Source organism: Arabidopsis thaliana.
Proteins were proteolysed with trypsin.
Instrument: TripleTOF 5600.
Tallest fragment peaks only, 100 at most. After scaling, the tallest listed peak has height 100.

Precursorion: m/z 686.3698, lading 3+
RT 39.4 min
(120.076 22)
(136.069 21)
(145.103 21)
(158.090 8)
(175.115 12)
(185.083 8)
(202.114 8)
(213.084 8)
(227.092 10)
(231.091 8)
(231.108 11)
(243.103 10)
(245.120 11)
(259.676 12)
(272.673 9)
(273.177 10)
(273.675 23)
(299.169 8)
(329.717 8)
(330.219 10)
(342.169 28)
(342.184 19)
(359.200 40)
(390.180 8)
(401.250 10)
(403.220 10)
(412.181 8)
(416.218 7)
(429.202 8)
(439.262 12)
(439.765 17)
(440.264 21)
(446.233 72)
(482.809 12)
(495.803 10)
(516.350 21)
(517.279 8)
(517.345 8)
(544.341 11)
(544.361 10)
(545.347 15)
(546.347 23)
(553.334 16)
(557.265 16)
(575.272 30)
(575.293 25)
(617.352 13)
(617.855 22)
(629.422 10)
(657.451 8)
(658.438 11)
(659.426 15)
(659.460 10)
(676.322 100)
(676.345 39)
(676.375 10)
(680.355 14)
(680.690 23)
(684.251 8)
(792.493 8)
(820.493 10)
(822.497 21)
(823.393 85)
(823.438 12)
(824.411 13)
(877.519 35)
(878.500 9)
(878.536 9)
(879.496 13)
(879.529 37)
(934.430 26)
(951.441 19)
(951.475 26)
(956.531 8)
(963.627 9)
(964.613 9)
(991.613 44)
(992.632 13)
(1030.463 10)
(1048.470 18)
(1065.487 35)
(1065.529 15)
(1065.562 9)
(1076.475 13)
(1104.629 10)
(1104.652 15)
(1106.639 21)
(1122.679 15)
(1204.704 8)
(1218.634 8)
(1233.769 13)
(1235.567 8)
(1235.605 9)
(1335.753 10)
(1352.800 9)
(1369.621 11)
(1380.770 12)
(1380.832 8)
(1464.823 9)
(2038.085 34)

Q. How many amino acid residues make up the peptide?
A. Residues: 15.

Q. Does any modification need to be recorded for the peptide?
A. Yes, as follows: an iTRAQ 4-plex tag on the N-terminus and an iTRAQ 4-plex tag on K1.

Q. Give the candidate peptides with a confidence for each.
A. [iTRAQ4plex]-K[iTRAQ4plex]EIYGINQFTESPSR (99%)

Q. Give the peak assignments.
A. 158.090 [y1-NH3+], 245.120 [y2-NH3+], 273.675 [b2++], 330.219 [b3++], 359.200 [y3+], 429.202 [y4-NH3+], 440.264 [b5++], 446.233 [y4+], 546.347 [b2+], 557.265 [y5-H2O+], 575.272 [y5+], 617.855 [b8++], 659.426 [b3+], 676.322 [y6+], 680.355 [precursor-H2O+++], 680.690 [precursor-NH3+++], 822.497 [b4+], 823.393 [y7+], 879.529 [b5+], 934.430 [y8-NH3+], 951.441 [y8+], 1048.470 [y9-NH3+], 1065.487 [y9+], 1106.639 [b7+], 1235.605 [y11+], 1464.823 [b10-H2O+]

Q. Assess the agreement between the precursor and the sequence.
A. The error is +2.1 ppm, given a calculated m/z of 686.3684.

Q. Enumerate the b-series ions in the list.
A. b2, b3, b4, b5, b7 and b8.

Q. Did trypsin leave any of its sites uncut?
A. 1, after K1.

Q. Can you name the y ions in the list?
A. y3, y4, y5, y6, y7, y8, y9 and y11.